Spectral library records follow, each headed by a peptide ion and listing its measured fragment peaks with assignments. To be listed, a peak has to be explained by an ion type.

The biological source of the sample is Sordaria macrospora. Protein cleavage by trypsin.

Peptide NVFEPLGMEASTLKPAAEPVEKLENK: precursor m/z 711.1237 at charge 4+
214.12 40 b2
240.13 6 internal PAA
261.16 10 y2
268.17 11 internal PLG
361.19 21 b3
369.18 9 internal PAAE
399.20 4 internal PLGM
490.23 5 b4
503.28 6 y4
528.25 11 internal PLGME
599.28 8 internal PLGMEA
631.38 6 y5
760.42 7 y6
784.76 4 y22^3
939.51 5 y8-NH3
956.54 59 y8
977.54 6 y18^2
1063.04 4 y20-NH3^2
1063.55 8 y20-NH3^2 13C
1071.56 8 y20^2
1085.57 4 y9
1156.61 5 y10
1306.69 5 y12-H2O
1324.70 100 y12
1452.81 9 y13
1453.80 9 y13 13C
1753.96 12 y16
1825.01 10 y17
1826.01 15 y17 13C
1937.03 8 y18-NH3
2142.11 10 y20
2255.18 7 y21
2335.21 10 y22-NH3
Est. probability: 99%

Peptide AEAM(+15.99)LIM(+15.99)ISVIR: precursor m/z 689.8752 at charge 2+
102.05 5 imm E
173.09 27 a2
175.12 23 y1
201.09 45 b2
219.08 30 internal AM(+15.99)
233.13 10 internal M(+15.99)L-CO
261.13 12 internal M(+15.99)L
272.12 43 b3
288.20 16 y2
330.11 10 internal EAM(+15.99)-H2O
332.16 25 internal AM(+15.99)L
348.12 9 internal EAM(+15.99)
374.21 13 internal M(+15.99)LI
387.27 14 y3
401.15 5 b4-H2O
419.16 27 b4
445.25 4 internal AM(+15.99)LI
461.20 5 internal EAM(+15.99)L
468.24 13 b5-CH4SO
474.30 46 y4
504.25 14 a5
514.23 3 b5-H2O
532.24 17 b5
581.33 8 y10-NH3^2
587.39 41 y5
645.32 3 b6
670.42 65 y6-CH4SO
734.43 100 y6
783.51 63 y7-CH4SO
847.51 84 y7
896.59 53 y8-CH4SO
960.59 72 y8
1114.66 17 y10-CH4SO
Est. probability: 99%

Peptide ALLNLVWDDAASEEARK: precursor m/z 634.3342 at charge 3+
147.11 2 y1
157.13 67 a2
159.09 17 imm W
185.13 47 b2
185.16 14 internal LV-CO
199.18 4 internal LL-CO
200.14 21 internal LN-CO
213.16 4 internal LV
227.18 4 internal LL
228.13 55 internal LN
258.16 6 internal VW-CO
286.15 7 internal VW
298.21 8 b3
327.20 19 internal NLV
341.22 29 internal LLN
374.25 9 y3
412.25 8 b4
417.14 6 internal WDD
440.28 4 internal LNLV
488.18 3 internal WDDA
488.74 6 y9^2
503.30 10 y4
516.21 2 internal VWDD
525.34 5 b5
546.25 8 y10^2
630.78 11 y11-NH3^2
632.34 10 y5
639.29 43 y11^2
688.83 33 y12^2
719.37 39 y6
745.37 14 y13^2
790.40 31 y7
793.87 2 y14-NH3^2
850.41 2 y15-NH3^2
858.93 10 y15^2
861.44 29 y8
976.47 36 y9
1073.48 4 y10-H2O
1091.50 66 y10
1277.58 100 y11
1376.63 17 y12
1603.78 22 y14
Est. probability: 90%

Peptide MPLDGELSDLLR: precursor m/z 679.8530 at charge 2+
104.05 70 imm M
175.12 31 y1
183.15 81 internal PL-CO
201.11 38 a2
211.14 36 internal PL
229.10 26 b2
288.20 5 y2
302.10 3 internal DGE
324.17 10 b3-H2O
326.17 53 internal PLD
342.18 71 b3
383.19 7 internal PLDG
401.29 45 y3
457.21 25 b4
512.24 17 internal PLDGE
516.31 8 y4
603.35 48 y5
605.83 6 y11-NH3^2
614.33 15 y11^2
643.27 3 b6
671.35 4 parent-NH3^2
716.43 58 y6
845.47 10 y7
902.49 100 y8
1000.50 11 y9-NH3
1017.52 96 y9
1113.59 7 y10-NH3
1130.60 34 y10
1227.65 5 y11
Est. probability: 99%

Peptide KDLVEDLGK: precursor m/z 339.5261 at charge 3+
72.08 100 imm V
74.06 1 y1^2
84.05 29 imm E-H2O
84.08 64 imm K-NH3
88.04 7 imm D
101.11 8 a1
102.06 48 imm E
129.10 49 y1-H2O
130.09 11 y1-NH3
147.11 22 y1
171.11 1 internal LG
186.12 18 y2-H2O
187.11 5 y2-NH3
201.12 17 internal DL-CO
204.13 78 y2
226.12 14 b2-H2O
227.07 6 internal ED-H2O
227.10 8 b2-NH3
229.12 9 internal DL
244.13 35 b2
245.08 3 internal ED
317.22 37 y3
328.19 2 internal DLV
329.22 3 a3
357.21 64 b3
428.29 11 a4
432.25 30 y4
438.27 4 b4-H2O
456.28 27 b4
543.28 30 y5-H2O
561.29 19 y5
700.35 8 b6
Est. probability: 99%

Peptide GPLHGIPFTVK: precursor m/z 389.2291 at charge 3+
84.08 9 imm K-NH3
86.10 16 imm L/I
110.07 17 imm H
120.08 3 imm F
127.09 14 a2
129.10 15 y1-H2O
130.09 14 y1-NH3
147.11 22 y1
155.08 5 b2
228.17 5 y2-H2O
246.18 13 y2
296.18 24 y5^2
308.17 5 internal LHG
328.17 11 internal PFT-H2O
346.18 19 internal PFT
347.23 19 y3
377.23 2 a4
405.22 8 b4
434.25 4 a5
449.76 8 y8^2
462.25 10 b5
494.30 23 y4
547.33 100 a6
573.33 3 y5-H2O
575.33 21 b6
591.35 43 y5
761.45 6 y7
Est. probability: 99%